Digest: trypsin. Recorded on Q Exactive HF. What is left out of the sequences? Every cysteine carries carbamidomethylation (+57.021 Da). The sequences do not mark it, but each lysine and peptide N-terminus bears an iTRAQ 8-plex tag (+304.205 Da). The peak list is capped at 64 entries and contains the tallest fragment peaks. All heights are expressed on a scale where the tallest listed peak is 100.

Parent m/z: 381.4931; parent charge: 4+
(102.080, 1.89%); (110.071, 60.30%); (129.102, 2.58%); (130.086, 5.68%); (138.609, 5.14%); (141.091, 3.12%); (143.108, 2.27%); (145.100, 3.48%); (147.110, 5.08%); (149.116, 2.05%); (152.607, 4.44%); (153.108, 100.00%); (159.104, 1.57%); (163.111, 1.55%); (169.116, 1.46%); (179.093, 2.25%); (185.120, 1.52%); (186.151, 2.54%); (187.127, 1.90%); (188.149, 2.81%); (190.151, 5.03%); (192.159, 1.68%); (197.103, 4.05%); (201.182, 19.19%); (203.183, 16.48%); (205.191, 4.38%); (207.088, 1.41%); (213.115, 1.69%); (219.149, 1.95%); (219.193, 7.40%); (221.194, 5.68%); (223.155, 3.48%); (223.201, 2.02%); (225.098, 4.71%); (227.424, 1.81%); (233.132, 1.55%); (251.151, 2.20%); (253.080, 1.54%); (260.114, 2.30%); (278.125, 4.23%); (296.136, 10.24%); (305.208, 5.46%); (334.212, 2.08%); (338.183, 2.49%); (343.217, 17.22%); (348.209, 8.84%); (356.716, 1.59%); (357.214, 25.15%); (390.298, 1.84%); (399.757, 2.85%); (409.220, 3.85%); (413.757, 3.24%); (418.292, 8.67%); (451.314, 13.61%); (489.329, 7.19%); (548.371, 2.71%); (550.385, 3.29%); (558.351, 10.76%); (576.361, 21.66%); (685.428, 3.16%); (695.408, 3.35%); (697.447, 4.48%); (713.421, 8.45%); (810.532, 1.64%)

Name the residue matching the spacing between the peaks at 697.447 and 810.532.
A residue mass of 113.084, that of leucine or isoleucine (L/I), matches the observed gap of 113.085.

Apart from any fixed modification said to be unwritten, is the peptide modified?
Nope.

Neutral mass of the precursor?
It is 1521.943 Da, since (m/z − 1.00728) × 4 gives that value.

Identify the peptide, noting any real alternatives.
1. LASHIFVK	99%

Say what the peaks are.
451.314 → y(1)
550.385 → y(2)
697.447 → y(3)
810.532 → y(4)
418.292 → b(1)
489.329 → b(2)
576.361 → b(3)
713.421 → b(4)
357.214 → b(4)++
413.757 → b(5)++
558.351 → b(3)-H2O
695.408 → b(4)-H2O
348.209 → b(4)-H2O++
390.298 → a(1)
548.371 → a(3)
685.428 → a(4)
278.125 → int(ASH-H2O)
296.136 → int(ASH)
110.071 → immonium H
305.208 → intact tag

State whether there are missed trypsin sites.
No missed cleavages.